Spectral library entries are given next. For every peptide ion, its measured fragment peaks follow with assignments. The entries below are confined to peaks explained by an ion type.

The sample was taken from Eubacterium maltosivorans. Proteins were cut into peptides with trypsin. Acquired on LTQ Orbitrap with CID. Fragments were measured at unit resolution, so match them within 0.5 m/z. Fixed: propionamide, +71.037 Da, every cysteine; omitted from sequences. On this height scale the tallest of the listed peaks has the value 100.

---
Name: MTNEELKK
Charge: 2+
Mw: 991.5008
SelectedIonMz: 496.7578
m_z: [205.00, 232.87, 380.60, 431.27, 476.03, 488.05, 517.22, 605.22, 700.32, 760.36, 761.44, 843.35, 861.41, 862.43]
intensity: [11, 12, 12, 27, 6, 100, 6, 11, 7, 61, 15, 5, 21, 9]
assignment: ["a2", "b2", "y6^2", "y7^2", "b4", "parent-H2O^2", "y4", "b5", "b6-H2O", "y6", "y6+i", "y7-H2O", "y7", "y7+i"]
Posterior probability: 99%